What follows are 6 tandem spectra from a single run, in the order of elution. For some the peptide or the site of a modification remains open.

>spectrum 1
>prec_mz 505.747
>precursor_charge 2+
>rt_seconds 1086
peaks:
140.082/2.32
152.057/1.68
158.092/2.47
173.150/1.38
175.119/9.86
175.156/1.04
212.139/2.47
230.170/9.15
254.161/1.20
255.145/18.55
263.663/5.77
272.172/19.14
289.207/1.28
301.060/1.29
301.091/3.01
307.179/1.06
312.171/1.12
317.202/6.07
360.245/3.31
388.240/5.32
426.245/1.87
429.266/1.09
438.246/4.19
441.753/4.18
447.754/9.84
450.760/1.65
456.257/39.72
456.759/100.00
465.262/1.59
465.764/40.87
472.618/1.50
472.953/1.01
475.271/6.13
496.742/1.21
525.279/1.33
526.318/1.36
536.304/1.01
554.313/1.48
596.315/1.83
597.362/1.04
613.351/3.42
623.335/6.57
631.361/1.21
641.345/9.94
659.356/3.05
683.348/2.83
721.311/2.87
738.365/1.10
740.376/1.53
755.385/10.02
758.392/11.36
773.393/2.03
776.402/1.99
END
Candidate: [TMT6plex]-SASPS[Phospho]PR (prob. 0.55); or [TMT6plex]-SAS[Phospho]PSPR (prob. 0.40)
Peak identities (first sequence): 158.09 -> y1-NH3; 175.12 -> y1; 230.17 -> whole tag; 254.16 -> y2-H2O; 255.15 -> y2-NH3; 272.17 -> y2; 289.21 -> a1; 317.20 -> b1; 360.25 -> a2; 388.24 -> b2; 438.25 -> y4-H3PO4; 456.76 -> precursor-H3PO4^2; 475.27 -> b3; 496.74 -> precursor-H2O^2; 525.28 -> y5-H3PO4; 554.31 -> b4-H2O; 596.32 -> y6-H3PO4; 641.35 -> b5-H3PO4; 721.31 -> b5-H2O

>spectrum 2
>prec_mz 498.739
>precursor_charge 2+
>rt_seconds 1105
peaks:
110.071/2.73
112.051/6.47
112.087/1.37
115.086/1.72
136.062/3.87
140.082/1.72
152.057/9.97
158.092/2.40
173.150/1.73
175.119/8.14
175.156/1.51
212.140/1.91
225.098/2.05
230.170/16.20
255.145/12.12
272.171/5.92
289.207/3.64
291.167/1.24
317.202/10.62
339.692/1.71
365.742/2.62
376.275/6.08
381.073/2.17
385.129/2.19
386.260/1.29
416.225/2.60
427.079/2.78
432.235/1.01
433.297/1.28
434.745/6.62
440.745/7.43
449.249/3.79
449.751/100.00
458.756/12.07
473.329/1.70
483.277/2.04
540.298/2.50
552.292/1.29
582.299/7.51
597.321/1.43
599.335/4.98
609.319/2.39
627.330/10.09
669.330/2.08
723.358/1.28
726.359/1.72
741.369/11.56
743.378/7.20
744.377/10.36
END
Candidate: [TMT6plex]-SPS[Phospho]GSPR (prob. 0.90)
Peak identities: 112.09 -> imm(R-NH3); 158.09 -> y1-NH3; 175.12 -> y1; 230.17 -> whole tag; 255.15 -> y2-NH3; 272.17 -> y2; 289.21 -> a1; 317.20 -> b1; 386.26 -> a2; 416.23 -> y4; 449.75 -> precursor-H3PO4^2; 483.28 -> b3-H3PO4; 540.30 -> b4-H3PO4; 582.30 -> y6-H3PO4; 627.33 -> b5-H3PO4

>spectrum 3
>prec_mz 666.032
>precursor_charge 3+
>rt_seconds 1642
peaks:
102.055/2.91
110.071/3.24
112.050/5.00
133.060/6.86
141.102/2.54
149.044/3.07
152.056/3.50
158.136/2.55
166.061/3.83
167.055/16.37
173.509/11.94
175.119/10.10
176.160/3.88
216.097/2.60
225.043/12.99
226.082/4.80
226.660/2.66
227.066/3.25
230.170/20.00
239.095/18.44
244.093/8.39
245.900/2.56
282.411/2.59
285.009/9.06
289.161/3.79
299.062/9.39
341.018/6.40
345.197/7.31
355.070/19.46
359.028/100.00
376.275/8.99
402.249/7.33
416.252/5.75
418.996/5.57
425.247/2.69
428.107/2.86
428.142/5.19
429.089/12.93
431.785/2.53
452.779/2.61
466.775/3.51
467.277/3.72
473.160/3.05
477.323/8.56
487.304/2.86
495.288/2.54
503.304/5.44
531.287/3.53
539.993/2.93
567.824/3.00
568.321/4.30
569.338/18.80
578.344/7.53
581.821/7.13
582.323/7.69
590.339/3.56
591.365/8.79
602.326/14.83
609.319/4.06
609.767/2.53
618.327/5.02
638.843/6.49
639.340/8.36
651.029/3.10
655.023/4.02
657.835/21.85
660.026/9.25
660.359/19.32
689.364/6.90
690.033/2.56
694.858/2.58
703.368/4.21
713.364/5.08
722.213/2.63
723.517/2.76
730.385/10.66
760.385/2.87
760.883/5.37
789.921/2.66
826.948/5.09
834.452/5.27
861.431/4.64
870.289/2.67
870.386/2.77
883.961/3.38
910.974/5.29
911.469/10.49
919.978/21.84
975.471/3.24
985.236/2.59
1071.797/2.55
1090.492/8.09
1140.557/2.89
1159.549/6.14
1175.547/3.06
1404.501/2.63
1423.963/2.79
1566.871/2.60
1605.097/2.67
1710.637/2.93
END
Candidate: [TMT6plex]-DK[TMT6plex]ETTENENTK[TMT6plex] (prob. 0.90)
Peak identities: 102.06 -> imm(E); 230.17 -> whole tag; 345.20 -> b1; 376.28 -> y1; 416.25 -> b3^2; 466.78 -> b4^2; 467.28 -> b4^2 13C; 477.32 -> y2; 581.82 -> b6^2; 582.32 -> b6^2 13C; 591.37 -> y3; 638.84 -> b7^2; 639.34 -> b7^2 13C; 660.03 -> precursor-H2O^3; 660.36 -> precursor-NH3^3; 703.37 -> b8^2; 760.39 -> b9^2; 834.45 -> y5

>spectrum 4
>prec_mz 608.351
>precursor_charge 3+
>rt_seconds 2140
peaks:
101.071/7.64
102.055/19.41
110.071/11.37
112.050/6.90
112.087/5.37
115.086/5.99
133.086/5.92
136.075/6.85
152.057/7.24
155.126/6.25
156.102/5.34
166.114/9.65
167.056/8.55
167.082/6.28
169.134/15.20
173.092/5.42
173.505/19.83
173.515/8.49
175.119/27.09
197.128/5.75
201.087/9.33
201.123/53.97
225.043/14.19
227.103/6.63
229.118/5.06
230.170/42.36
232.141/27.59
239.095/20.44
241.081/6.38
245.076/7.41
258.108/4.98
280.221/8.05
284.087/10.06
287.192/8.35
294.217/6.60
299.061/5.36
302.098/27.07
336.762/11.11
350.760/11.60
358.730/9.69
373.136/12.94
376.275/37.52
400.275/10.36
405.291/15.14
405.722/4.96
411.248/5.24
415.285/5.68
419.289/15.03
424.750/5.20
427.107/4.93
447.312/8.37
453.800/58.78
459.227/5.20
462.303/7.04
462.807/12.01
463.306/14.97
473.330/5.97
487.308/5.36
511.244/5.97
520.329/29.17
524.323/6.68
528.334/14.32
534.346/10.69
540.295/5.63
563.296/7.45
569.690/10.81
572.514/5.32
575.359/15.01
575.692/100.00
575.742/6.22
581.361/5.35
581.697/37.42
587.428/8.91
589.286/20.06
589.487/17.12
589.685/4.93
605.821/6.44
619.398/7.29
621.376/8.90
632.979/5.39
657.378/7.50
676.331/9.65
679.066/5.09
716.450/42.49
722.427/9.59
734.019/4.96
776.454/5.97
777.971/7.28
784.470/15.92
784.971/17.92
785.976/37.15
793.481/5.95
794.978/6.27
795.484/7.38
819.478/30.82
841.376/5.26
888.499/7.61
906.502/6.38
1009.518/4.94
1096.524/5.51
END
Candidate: [TMT6plex]-K[TMT6plex]LHS[Phospho]PTSSAK[TMT6plex] (prob. 0.99)
Peak identities: 110.07 -> imm(H); 230.17 -> whole tag; 294.22 -> b1^2; 350.76 -> b2^2; 376.28 -> y1; 419.29 -> b3^2; 447.31 -> y2; 453.80 -> b4-H3PO4^2; 534.35 -> y3; 575.69 -> precursor-H3PO4^3; 587.43 -> b1; 621.38 -> y4; 722.43 -> y5; 819.48 -> y6; 888.50 -> y7-H3PO4

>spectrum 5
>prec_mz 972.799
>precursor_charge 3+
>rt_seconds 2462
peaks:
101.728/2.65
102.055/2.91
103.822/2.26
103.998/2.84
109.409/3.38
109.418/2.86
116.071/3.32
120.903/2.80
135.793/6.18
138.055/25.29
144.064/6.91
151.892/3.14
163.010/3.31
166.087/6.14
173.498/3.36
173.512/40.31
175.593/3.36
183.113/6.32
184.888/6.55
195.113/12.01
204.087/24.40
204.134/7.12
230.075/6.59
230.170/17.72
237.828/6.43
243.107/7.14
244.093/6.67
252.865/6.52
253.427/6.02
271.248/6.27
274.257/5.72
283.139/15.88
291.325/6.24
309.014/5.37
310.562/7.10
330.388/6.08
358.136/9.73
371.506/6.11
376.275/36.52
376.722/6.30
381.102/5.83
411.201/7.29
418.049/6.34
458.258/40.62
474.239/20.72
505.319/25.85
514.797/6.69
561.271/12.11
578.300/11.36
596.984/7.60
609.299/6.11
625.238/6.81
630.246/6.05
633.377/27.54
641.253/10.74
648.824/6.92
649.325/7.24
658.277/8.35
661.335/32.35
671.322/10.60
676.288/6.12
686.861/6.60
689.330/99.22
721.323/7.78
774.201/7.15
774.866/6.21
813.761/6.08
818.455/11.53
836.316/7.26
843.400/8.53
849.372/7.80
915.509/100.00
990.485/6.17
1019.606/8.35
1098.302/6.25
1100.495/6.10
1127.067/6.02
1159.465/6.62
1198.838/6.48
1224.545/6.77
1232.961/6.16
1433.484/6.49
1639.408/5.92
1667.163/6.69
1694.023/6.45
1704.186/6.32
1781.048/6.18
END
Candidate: [TMT6plex]-EDSQPGEQNDQGETGSLPGQQEK[TMT6plex] (prob. 0.99)
Peak identities: 102.06 -> imm(E); 230.08 -> ND internal; 230.17 -> whole tag; 243.11 -> QN internal; 244.09 -> DQ internal; 283.14 -> QPG internal; 358.14 -> QND internal; 376.28 -> y1; 411.20 -> PGQQ internal; 458.26 -> y6^2; 474.24 -> b2; 505.32 -> y2; 514.80 -> y7^2; 561.27 -> b3; 633.38 -> y3; 641.25 -> PGEQND internal; 661.34 -> a4; 671.32 -> b4-H2O; 689.33 -> b4; 818.46 -> y5; 843.40 -> b6; 915.51 -> y6; 1100.50 -> b8

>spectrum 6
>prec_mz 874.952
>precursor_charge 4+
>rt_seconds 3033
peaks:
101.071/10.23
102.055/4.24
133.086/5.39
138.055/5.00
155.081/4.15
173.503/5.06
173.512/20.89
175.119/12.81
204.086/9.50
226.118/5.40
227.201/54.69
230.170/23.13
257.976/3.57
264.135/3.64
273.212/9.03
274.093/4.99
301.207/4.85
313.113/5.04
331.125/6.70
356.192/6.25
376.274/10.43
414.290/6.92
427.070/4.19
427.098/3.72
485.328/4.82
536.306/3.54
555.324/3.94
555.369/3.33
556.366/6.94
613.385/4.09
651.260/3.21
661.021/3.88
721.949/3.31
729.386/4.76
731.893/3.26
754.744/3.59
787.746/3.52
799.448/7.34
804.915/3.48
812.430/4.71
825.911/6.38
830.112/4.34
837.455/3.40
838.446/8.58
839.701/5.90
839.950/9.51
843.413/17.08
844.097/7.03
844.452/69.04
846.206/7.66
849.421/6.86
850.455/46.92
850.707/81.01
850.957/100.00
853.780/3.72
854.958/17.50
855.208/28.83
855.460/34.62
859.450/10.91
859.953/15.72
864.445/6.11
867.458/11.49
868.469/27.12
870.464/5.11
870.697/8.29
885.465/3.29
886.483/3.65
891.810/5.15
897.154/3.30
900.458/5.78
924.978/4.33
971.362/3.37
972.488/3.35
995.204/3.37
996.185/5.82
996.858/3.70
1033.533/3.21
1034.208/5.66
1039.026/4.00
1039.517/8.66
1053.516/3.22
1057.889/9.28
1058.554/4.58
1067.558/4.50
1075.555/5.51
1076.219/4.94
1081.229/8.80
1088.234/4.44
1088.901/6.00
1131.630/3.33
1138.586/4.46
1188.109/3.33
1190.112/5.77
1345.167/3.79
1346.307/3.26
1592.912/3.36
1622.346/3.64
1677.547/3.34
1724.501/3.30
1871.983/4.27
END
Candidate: [TMT6plex]-ALAAGADS[Phospho]PK[TMT6plex]TEEARPSPAPGPGTPTGTPTR (prob. 0.50); or [TMT6plex]-ALAAGADSPK[TMT6plex]TEEARPS[Phospho]PAPGPGTPTGTPTR (prob. 0.20); or [TMT6plex]-ALAAGADSPK[TMT6plex]T[Phospho]EEARPSPAPGPGTPTGTPTR (prob. 0.15); or [TMT6plex]-ALAAGADSPK[TMT6plex]TEEARPSPAPGPGT[Phospho]PTGTPTR (prob. 0.05)
Peak identities (first sequence): 102.06 -> imm(E); 175.12 -> y1; 226.12 -> APG internal; 230.17 -> whole tag; 273.21 -> a1; 301.21 -> b1; 356.19 -> y3-NH3; 414.29 -> b2; 485.33 -> b3; 556.37 -> b4; 613.39 -> b5; 729.39 -> y7; 799.45 -> b7; 812.43 -> y8-H2O; 844.45 -> y23^3; 850.46 -> precursor-H3PO4^4; 850.71 -> precursor-H3PO4^4 13C; 850.96 -> precursor-H3PO4^4 13C2; 859.45 -> y18^2; 859.95 -> y18^2 13C; 868.47 -> b8-H3PO4; 870.70 -> precursor-NH3^4; 1039.03 -> y21^2; 1138.59 -> y12

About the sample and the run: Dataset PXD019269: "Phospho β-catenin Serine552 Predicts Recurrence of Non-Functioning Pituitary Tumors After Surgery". The sample under study is from Homo sapiens. Phosphoproteomic comparison of non-functioning pituitary neuroendocrine tumours grouped as non-invasive/non-recurrent, invasive and recurrent, aiming to find phosphorylation markers of recurrence after surgery. Tumour lysates were pooled per subgroup, TMT 4-plex labelled, combined, fractionated into 12 fractions and each fraction run in duplicate. Experimental condition: material: pituitary tumour tissue; clinical group: non-functioning pituitary tumour; extract: TiO2 phosphopeptide enrichment; tmt channels: non-invasive/non-recurrent (126), invasive (127, 129), recurrent (130); fraction: bRPLC fraction 2. Proteins were subjected to digestion with trypsin. The fragmentation method was HCD, and the measurements were made on LTQ Orbitrap.